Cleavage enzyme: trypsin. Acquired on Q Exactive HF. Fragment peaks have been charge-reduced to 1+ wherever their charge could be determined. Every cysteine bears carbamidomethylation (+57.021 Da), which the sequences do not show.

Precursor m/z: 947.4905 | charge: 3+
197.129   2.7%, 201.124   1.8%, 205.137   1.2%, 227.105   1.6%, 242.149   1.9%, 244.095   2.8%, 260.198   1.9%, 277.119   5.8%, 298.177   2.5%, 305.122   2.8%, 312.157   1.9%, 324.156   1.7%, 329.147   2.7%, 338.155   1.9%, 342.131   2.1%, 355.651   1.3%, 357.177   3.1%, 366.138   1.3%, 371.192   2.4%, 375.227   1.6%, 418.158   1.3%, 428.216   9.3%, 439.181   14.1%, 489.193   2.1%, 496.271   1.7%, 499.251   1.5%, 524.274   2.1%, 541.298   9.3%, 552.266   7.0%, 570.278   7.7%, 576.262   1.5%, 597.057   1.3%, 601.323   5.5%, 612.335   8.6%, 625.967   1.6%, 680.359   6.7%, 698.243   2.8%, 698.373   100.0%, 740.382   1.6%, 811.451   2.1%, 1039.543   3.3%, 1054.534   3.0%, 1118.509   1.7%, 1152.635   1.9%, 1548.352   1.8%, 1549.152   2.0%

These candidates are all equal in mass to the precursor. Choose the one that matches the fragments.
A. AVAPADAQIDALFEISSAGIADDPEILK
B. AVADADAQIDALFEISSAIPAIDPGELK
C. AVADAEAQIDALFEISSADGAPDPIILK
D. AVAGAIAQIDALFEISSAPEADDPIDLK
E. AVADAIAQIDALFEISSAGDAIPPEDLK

E
Matched b and y ions: 2 for A, 4 for B, 4 for C, 3 for D and 14 for E.

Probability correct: 99%
Identified fragments:
ion	m/z
internal IS	201.124
internal PE	227.105
b3+	242.149
internal AGD	244.095
y2+	260.198
internal FE	277.119
internal PPE	324.156
internal PED	342.131
b4+	357.177
internal ADAI	371.192
y3+	375.227
b5+	428.216
internal PPED	439.181
b6+	541.298
internal PPEDL	552.266
y5+	601.323
b7+	612.335
y6-H2O+	680.359
y6+	698.373
b8+	740.382
y7+	811.451
b11+	1039.543
y10+	1054.534
b12+	1152.635